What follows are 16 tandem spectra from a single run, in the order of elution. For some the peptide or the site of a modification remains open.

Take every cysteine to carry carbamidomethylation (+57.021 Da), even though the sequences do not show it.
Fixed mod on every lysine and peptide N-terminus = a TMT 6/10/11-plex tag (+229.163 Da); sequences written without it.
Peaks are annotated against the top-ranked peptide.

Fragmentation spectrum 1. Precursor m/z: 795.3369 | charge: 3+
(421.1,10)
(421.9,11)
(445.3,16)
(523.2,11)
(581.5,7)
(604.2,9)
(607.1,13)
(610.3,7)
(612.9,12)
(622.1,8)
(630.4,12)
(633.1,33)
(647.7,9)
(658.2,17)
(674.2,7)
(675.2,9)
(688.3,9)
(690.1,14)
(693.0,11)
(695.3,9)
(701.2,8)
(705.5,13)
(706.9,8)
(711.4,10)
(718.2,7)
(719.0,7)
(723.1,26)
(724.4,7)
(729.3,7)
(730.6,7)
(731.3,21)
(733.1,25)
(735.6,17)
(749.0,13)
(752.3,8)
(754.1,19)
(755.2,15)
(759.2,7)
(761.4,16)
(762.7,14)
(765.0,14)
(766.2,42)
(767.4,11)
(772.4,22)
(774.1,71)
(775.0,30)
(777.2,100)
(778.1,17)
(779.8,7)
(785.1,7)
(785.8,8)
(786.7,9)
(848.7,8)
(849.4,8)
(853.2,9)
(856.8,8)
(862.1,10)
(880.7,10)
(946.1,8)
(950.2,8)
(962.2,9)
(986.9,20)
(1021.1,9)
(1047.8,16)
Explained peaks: nothing assigned
Match: no peptide assigned

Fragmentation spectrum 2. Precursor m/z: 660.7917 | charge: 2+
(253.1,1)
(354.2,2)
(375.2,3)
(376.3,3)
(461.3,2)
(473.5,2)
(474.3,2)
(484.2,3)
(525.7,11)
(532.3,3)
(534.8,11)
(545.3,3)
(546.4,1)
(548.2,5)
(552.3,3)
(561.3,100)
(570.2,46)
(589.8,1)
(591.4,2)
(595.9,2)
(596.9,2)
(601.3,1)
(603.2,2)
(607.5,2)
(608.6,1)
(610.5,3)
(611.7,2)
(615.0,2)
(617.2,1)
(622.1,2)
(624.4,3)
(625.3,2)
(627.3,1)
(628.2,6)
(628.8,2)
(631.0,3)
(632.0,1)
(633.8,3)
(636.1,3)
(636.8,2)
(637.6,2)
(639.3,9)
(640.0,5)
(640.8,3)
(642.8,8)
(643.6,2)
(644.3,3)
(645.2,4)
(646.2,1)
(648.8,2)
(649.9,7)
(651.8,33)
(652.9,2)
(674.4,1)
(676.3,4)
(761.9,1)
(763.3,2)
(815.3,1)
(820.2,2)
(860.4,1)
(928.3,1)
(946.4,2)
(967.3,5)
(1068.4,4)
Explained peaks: nothing assigned
Match: unidentified

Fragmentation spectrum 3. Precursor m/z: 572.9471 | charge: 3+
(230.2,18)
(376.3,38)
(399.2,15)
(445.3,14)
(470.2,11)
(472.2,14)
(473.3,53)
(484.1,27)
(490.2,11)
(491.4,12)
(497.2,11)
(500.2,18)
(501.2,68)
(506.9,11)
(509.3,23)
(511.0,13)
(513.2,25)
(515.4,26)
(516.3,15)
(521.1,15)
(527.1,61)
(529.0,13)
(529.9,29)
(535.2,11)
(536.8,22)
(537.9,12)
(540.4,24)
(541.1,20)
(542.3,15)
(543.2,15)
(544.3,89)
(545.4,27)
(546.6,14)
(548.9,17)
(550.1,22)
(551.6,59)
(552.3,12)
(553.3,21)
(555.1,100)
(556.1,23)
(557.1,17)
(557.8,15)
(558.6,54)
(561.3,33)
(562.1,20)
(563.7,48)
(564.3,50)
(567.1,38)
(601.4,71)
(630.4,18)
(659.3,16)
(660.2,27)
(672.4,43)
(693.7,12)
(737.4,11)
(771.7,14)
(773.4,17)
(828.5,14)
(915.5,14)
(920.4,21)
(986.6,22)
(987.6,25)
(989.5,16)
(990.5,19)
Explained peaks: y6+ = 660.2; y7++ = 399.2; b3+ = 544.3; b4+ = 659.3; b5+ = 773.4; b6+ = 920.4; precursor-H2O+++ = 567.1
Match: LNSDNFHDANANR
Estimated probability: 0.70

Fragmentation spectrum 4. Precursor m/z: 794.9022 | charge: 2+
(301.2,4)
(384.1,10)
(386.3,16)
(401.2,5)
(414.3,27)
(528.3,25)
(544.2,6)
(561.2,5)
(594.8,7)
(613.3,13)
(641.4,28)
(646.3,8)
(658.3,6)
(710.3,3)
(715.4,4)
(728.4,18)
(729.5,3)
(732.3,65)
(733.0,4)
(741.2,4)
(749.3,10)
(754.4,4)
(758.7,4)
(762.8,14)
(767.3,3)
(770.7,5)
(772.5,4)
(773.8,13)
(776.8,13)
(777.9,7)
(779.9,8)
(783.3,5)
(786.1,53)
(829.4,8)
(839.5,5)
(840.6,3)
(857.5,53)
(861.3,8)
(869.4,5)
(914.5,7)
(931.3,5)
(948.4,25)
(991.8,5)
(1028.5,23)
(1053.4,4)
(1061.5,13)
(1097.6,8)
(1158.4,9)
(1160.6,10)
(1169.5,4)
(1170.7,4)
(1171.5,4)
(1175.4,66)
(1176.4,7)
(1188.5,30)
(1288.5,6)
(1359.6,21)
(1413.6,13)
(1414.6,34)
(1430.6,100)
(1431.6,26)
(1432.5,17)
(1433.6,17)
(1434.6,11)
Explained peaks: nothing assigned
Match: unassigned

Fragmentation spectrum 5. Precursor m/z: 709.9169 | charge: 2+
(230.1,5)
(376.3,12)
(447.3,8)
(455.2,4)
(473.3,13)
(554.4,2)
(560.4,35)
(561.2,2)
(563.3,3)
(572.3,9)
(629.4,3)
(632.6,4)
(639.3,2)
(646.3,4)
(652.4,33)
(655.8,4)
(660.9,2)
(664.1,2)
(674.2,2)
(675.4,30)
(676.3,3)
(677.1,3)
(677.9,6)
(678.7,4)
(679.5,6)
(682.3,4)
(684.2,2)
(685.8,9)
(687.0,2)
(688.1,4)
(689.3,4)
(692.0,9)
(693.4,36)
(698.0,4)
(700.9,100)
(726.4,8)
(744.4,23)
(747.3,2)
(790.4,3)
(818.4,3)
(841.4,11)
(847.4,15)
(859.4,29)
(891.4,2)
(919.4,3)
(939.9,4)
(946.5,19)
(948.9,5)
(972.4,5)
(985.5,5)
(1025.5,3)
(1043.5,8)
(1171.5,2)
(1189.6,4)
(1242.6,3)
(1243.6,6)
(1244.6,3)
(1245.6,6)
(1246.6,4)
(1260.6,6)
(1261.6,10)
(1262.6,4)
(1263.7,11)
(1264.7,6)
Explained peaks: nothing assigned
Match: unidentified

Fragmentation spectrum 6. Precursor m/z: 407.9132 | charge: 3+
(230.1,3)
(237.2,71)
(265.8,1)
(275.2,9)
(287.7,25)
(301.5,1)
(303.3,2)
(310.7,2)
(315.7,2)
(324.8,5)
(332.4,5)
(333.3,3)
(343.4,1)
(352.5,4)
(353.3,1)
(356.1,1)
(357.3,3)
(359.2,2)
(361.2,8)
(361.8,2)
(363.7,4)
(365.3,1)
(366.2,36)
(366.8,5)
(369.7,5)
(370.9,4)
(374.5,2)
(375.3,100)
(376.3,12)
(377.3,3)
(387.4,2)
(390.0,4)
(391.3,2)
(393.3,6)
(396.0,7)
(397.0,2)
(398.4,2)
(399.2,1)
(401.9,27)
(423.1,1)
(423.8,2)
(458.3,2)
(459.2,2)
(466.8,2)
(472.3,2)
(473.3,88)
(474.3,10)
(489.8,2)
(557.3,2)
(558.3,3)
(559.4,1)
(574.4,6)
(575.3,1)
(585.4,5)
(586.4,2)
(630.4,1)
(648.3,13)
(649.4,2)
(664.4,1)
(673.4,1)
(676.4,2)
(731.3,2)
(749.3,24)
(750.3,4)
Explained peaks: nothing assigned
Match: no peptide assigned

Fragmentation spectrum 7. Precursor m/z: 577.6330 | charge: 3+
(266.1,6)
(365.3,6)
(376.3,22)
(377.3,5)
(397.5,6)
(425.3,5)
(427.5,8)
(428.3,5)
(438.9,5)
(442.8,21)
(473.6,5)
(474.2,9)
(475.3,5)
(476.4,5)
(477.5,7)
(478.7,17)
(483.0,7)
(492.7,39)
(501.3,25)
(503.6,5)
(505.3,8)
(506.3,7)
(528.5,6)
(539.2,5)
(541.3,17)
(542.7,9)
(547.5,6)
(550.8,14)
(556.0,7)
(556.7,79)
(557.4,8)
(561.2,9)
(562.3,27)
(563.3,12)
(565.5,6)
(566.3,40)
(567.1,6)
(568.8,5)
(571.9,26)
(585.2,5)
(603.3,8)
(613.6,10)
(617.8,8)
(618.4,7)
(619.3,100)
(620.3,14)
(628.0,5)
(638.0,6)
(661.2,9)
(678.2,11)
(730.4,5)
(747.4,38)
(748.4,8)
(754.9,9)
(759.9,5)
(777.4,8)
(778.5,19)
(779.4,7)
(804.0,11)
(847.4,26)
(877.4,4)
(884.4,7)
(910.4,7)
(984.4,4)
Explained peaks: y5+ = 619.3; y6+ = 747.4; y7+ = 884.4; y7++ = 442.8; b5+ = 661.2; b6+ = 847.4; b7+ = 984.4; b7++ = 492.7; b8++ = 556.7; y4-NH3+ = 505.3; precursor-H2O+++ = 571.9; y5+ isotope = 620.3; y6+ isotope = 748.4
Match: TAGDSWHQPSLFR
Estimated probability: 0.65

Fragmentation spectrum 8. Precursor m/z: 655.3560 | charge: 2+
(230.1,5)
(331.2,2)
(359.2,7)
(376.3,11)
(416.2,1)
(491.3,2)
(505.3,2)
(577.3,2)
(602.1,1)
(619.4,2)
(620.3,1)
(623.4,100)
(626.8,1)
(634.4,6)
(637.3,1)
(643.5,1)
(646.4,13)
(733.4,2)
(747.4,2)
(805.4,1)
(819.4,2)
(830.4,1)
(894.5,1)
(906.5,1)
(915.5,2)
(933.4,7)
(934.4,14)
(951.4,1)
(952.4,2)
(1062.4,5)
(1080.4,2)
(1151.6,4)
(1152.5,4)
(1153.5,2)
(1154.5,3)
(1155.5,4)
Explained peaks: nothing assigned
Match: no confident match

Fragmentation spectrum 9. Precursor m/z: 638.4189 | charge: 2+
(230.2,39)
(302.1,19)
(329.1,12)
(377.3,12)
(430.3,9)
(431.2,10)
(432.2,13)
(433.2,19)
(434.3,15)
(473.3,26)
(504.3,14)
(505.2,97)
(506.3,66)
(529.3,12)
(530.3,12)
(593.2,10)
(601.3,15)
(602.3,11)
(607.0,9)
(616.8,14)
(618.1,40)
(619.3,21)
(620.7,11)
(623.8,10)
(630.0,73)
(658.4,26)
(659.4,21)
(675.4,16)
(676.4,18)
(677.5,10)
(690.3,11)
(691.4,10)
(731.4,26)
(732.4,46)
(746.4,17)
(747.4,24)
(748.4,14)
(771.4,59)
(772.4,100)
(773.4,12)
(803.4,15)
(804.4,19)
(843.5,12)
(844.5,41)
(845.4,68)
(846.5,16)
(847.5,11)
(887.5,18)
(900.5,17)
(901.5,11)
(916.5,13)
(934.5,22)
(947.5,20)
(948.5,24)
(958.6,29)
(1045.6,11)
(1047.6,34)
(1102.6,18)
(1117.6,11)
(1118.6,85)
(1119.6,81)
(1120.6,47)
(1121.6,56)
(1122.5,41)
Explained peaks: y2+ = 505.2; y4+ = 731.4; y6++ = 473.3; b4+ = 658.4; b5+ = 771.4; b6+ = 900.5; y3-NH3+ = 601.3; b6+ isotope = 901.5
Match: TLTLIEK
Estimated probability: 0.60

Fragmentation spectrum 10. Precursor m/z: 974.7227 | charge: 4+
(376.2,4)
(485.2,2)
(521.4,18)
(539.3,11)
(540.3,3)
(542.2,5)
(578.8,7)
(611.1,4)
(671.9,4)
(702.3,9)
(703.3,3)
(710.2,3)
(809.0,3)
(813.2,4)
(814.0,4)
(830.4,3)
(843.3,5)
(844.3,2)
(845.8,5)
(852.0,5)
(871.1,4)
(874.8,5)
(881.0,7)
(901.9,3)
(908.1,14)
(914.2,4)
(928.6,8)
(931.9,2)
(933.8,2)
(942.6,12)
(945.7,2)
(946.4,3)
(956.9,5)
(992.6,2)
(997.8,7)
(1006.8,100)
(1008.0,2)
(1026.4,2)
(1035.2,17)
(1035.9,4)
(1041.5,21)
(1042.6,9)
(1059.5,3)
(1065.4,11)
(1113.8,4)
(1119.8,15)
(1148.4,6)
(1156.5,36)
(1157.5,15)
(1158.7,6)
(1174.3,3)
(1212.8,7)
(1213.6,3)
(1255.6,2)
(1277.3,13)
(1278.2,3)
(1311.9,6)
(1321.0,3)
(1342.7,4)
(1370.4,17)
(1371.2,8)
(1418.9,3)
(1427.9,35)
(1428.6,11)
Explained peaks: nothing assigned
Match: no reliable match

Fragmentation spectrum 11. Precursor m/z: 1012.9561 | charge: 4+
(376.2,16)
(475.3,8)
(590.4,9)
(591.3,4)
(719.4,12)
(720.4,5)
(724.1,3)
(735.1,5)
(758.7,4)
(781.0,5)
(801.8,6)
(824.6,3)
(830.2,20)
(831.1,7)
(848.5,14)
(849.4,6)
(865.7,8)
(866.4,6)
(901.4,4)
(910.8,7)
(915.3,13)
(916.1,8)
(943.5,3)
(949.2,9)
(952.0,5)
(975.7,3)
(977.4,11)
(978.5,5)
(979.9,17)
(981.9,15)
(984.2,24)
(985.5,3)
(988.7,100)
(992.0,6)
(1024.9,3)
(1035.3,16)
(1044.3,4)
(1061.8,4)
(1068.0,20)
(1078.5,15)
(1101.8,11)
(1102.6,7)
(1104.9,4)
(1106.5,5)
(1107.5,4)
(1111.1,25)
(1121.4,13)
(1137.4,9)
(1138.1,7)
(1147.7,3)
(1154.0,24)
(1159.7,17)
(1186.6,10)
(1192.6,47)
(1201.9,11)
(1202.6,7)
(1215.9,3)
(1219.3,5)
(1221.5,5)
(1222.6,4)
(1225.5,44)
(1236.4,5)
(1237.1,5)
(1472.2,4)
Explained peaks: nothing assigned
Match: unassigned

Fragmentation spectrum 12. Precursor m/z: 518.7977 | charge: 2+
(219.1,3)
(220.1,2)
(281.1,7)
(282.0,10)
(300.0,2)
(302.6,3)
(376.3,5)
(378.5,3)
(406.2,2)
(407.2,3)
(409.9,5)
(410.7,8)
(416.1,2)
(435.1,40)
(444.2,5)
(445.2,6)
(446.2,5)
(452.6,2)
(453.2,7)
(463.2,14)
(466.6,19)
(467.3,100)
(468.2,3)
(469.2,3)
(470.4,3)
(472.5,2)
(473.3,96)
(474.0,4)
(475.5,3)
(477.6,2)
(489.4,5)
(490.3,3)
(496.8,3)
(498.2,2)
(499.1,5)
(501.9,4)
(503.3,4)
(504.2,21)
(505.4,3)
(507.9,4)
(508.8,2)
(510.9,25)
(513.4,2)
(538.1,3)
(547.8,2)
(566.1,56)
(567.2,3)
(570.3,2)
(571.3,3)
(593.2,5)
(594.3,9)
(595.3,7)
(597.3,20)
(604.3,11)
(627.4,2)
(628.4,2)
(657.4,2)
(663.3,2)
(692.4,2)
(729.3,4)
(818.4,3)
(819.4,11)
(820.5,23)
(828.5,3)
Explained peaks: nothing assigned
Match: no confident match

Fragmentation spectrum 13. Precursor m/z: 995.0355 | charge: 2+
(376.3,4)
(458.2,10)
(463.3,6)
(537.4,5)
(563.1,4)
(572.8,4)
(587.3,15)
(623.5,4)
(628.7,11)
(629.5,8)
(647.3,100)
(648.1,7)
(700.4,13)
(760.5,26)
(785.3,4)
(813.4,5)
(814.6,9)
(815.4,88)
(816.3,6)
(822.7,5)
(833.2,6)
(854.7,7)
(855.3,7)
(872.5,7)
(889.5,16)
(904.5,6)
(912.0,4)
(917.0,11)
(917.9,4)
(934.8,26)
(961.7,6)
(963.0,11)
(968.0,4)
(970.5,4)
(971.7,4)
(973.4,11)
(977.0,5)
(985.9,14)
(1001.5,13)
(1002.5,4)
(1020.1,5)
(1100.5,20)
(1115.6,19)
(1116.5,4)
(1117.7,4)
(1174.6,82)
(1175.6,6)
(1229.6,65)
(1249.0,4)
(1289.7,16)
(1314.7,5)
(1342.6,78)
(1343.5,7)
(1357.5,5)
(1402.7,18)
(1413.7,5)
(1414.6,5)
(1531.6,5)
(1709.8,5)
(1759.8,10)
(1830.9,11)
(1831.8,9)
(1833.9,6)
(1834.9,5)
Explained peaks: nothing assigned
Match: not identified

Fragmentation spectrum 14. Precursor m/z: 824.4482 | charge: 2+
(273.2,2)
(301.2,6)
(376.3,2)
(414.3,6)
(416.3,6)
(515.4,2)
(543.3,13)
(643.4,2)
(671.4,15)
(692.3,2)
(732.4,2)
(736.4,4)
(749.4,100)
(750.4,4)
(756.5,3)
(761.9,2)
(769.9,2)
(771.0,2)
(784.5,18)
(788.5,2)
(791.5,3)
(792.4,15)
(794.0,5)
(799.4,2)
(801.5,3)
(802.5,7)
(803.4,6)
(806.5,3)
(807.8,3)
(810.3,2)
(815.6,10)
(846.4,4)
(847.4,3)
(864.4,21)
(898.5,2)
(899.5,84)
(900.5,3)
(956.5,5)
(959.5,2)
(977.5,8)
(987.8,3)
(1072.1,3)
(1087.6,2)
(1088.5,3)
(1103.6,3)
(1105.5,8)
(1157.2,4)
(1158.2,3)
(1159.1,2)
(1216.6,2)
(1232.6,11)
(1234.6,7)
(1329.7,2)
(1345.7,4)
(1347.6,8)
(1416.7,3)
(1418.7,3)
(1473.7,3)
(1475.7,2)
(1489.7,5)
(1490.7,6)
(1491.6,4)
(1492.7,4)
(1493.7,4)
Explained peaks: y6+ = 749.4; y7+ = 864.4; y8+ = 977.5; b4+ = 671.4; b5+ = 784.5; b6+ = 899.5; b8+ = 1087.6; b11+ = 1473.7; y3-H2O+ = 414.3; y4-H2O+ = 543.3; y7-H2O+ = 846.4; a2+ = 416.3; a4+ = 643.4; a5+ = 756.5; precursor-H2O++ = 815.6; y6+ isotope = 750.4; b6+ isotope = 900.5
Match: TLRALDTSEQER
Estimated probability: 0.80

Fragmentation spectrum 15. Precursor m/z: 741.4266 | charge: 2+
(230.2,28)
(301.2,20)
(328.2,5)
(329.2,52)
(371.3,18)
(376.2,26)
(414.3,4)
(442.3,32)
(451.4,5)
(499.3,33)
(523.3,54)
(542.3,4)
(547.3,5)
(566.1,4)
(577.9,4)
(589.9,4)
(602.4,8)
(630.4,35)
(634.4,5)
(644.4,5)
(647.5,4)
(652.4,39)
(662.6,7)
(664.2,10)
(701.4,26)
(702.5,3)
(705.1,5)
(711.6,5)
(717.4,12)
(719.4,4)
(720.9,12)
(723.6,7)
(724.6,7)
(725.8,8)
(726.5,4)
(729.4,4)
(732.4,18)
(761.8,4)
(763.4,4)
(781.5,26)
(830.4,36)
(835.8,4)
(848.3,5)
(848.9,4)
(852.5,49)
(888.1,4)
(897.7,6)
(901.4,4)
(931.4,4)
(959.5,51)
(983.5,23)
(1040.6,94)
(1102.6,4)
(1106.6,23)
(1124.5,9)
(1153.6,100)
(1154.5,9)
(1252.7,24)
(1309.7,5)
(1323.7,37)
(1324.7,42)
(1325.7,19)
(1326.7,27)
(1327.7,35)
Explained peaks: nothing assigned
Match: unknown

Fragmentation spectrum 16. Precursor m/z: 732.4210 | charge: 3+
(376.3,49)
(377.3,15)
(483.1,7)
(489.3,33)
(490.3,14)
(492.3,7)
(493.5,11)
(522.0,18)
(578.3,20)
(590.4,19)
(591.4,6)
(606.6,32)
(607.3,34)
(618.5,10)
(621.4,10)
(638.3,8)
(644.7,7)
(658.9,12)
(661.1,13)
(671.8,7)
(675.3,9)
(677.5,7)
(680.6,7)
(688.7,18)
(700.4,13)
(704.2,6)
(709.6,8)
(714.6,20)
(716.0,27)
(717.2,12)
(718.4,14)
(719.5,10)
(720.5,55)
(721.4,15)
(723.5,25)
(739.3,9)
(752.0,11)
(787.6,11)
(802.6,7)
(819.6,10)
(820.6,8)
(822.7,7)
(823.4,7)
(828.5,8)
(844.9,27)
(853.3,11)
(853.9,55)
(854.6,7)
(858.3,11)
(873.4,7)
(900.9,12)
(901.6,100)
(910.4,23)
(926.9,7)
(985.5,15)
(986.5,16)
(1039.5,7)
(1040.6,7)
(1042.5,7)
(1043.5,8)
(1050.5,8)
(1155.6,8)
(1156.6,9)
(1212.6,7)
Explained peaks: nothing assigned
Match: no confident match

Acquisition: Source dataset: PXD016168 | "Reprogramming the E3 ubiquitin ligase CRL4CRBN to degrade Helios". The sample was taken from Homo sapiens. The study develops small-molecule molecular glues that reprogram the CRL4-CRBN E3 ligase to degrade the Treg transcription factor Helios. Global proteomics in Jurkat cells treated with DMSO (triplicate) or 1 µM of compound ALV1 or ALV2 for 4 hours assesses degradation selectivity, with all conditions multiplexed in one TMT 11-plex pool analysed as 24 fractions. Experimental condition: run type: fraction series; strain: Jurkat; material: cells; health: T-cell acute lymphoblastic leukemia cell line; time: 4 hours; tmt channels: vehicle (DMSO) x3, ALV1 1 µM, ALV2 1 µM; fraction: 5. Enzyme used for proteolysis: trypsin. The instrument was Orbitrap Fusion Lumos, and the fragmentation method was CID. Fragment m/z values are accurate only to about 0.5.